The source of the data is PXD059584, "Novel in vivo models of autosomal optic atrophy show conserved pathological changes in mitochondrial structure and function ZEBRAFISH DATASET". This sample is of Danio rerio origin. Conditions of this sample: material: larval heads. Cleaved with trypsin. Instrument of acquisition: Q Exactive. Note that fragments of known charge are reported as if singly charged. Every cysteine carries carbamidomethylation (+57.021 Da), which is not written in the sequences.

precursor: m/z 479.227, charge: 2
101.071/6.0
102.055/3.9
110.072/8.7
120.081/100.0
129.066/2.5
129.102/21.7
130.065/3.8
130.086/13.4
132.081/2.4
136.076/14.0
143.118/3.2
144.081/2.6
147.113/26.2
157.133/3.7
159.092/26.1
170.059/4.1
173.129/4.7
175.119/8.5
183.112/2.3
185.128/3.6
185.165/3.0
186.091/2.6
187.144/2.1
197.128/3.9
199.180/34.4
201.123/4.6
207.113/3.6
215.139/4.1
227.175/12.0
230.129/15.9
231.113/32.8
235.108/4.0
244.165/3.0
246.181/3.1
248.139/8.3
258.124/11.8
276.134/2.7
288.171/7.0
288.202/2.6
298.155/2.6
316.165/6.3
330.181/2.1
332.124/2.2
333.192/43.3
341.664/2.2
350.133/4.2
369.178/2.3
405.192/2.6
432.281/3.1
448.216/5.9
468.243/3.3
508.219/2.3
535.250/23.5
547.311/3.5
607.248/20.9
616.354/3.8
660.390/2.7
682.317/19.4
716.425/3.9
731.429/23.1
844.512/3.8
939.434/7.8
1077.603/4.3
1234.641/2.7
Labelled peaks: 147.11 is y1, 333.19 is y2, 448.22 is y3, 535.25 is y4, 682.32 is y5, 341.66 is y5++, 276.13 is b2, 129.10 is y1-H2O, 130.09 is y1-NH3, 316.17 is y2-NH3, 258.12 is b2-H2O, 405.19 is b3-H2O, 607.25 is b5-H2O, 101.07 is a1, 248.14 is a2, 207.11 is internal FS-CO, 235.11 is internal FS, 332.12 is internal FSD-H2O, 350.13 is internal FSD, 120.08 is imm. F, 159.09 is imm. W
Top hit: QFFSDWK, 0.99
Modifications: none
Chemical formula: C47H60N10O12
Monoisotopic mass: 956.4392 Da
Share of listed intensity explained: 57%
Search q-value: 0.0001
Protein match: Macrophage-capping protein (scinlb, A5PMZ3)
Position in protein: 335-341
Species: Danio rerio
Order not fixed by the main ion series: Q1-F2